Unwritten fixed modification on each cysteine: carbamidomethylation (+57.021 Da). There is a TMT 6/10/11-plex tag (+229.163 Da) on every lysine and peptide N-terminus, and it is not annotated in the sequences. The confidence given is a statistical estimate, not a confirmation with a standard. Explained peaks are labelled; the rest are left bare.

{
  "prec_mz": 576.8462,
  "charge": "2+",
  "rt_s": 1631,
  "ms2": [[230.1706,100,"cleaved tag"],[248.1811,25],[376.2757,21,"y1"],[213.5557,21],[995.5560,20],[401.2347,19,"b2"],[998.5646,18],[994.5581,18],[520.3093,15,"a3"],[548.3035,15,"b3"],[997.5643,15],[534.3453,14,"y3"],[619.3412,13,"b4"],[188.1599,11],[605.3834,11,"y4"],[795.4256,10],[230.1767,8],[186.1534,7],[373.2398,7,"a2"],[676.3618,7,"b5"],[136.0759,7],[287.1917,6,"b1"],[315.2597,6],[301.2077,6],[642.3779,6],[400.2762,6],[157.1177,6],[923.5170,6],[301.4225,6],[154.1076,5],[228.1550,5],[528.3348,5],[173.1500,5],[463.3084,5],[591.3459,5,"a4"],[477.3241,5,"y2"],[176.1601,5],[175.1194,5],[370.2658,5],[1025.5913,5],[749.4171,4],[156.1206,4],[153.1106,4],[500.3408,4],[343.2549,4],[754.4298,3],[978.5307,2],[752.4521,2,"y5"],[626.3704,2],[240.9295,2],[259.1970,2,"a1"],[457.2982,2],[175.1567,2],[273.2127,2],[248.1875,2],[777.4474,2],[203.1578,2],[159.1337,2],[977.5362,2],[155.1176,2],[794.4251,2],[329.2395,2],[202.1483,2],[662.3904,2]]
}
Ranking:
- GNFAGTK	firm, 99%
Mods: only the fixed ones
Chemical formula: C46[13C]8H87N11[15N]2O14
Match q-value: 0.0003
Organism: Mus musculus
Measured neutral mass: 1151.678 Da
Residues whose order the peaks leave open: none
Another precursor seems to contribute: AVGAYSK/2 at m/z 577.36, with b2 400.2762, b3 457.2982, y2 463.3084, b4 528.3348, y3 626.3704, y5 754.4298

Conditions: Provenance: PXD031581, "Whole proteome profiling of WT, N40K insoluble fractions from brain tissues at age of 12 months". Source organism: Mus musculus. Sample details: run type: fraction series; material: hippocampus; time: 12 months of age; extract: RIPA-insoluble fraction (8 M urea, 2% SDS); tmt mix: wild type and N40K transgenic; fraction: 15. The protease used was trypsin. Mass spectrometer: Q Exactive HF. Fragmentation method: HCD.